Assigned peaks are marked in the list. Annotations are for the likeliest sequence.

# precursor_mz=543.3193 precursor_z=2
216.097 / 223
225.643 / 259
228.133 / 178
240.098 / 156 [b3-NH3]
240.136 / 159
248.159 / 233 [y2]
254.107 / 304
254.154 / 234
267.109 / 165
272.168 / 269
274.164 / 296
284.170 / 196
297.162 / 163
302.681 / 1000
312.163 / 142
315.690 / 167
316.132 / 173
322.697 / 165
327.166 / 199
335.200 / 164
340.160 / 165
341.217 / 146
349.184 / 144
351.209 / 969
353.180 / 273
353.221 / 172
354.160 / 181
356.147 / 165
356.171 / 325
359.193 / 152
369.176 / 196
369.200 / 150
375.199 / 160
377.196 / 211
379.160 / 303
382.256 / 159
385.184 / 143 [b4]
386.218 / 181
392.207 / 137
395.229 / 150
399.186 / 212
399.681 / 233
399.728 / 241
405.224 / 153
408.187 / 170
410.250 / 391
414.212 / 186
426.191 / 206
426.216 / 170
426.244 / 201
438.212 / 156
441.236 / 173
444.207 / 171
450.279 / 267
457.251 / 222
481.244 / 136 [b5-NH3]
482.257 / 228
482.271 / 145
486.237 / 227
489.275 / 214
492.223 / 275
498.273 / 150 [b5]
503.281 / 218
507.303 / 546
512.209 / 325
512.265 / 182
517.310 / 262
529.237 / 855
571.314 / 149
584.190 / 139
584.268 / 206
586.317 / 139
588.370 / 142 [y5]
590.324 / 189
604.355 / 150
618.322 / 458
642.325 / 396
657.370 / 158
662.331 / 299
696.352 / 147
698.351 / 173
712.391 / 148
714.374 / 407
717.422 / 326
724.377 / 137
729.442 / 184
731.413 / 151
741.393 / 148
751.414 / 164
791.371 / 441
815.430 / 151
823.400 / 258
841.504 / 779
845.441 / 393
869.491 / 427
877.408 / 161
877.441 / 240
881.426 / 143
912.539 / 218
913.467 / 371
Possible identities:
* AGQQLQVITK (confidence 0.90)
Cleavages seen: 3 of 9 | Measured neutral mass: 1084.624 Da

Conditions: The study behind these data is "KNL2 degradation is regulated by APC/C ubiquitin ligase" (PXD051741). The material is from Arabidopsis thaliana. Sample conditions: extract: IgG bead affinity purification, in-gel tryptic digest. Peptides were generated by digestion with trypsin. MS instrument: maXis.